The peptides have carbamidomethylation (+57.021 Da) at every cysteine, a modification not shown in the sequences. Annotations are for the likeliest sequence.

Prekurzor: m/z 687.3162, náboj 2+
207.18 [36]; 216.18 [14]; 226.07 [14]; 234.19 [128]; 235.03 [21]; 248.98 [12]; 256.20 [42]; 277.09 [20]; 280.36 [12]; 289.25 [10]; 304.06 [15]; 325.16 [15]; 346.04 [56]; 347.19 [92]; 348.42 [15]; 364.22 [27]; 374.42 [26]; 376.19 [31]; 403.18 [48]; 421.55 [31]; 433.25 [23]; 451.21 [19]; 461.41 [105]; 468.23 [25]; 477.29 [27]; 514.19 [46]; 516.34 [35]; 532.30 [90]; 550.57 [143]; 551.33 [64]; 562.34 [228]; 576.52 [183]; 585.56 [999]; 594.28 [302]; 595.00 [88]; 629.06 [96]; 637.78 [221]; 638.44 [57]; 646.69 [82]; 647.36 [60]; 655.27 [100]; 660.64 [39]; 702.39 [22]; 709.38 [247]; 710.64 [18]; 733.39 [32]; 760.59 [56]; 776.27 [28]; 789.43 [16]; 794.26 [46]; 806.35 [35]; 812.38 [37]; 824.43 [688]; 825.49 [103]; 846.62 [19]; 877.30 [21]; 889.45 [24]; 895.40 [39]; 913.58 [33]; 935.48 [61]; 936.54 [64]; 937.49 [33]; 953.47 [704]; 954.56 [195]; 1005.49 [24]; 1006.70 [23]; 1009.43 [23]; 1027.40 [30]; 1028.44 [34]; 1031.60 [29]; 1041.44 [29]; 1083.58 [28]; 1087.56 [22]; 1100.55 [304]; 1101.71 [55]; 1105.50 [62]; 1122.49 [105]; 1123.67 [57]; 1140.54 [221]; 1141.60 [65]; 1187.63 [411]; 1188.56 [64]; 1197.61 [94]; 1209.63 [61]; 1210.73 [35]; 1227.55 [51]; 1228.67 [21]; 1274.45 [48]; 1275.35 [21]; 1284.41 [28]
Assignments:
y2 +SK: 234.19
y3 +L: 347.19
y4 +N: 461.41
y5 +T: 562.34
y6 +M(ox): 709.38
y7 +D: 824.43
y8 +E: 953.47
y8++: 477.29
y9 +F: 1100.55
y10 +S: 1187.63
y10++: 594.28
y11++ +S: 637.78
b7: 812.38
b9 +TN: 1027.40
b10 +L: 1140.54
b11 +S: 1227.55
y2-H2O: 216.18
y7-H2O: 806.35
y8-H2O: 935.48
y9-NH3: 1083.58
y10-H2O++: 585.56
y11-H2O++: 629.06
b3-H2O: 256.20
b4-H2O: 403.18
b5-H2O: 532.30
b6-H2O: 647.36
b7-H2O: 794.26
b8-H2O: 895.40
b9-H2O: 1009.43
b10-H2O: 1122.49
b11-H2O: 1209.63
y7 13C: 825.49
y8 13C: 954.56
y9 13C: 1101.71
b10-H2O 13C: 1123.67
b10 13C: 1141.60
y10 13C: 1188.56
b11-H2O 13C: 1210.73
b11 13C: 1228.67
Plausible peptides:
* VSSFEDM(ox)TNLSK	0.99
PTMs: oxidation on M7
Molecular formula: C57H92N14O23S
Intensity explained: 75%
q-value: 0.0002
Species: Bacillus subtilis
Residues whose order the peaks leave open: none

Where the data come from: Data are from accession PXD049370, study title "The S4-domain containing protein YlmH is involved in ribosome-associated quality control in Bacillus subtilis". Biological source: Bacillus subtilis subsp. subtilis str. 168. Peptides were generated by digestion with trypsin. Instrument = Q Exactive Plus. Expect fragment mass errors of up to 0.5 m/z.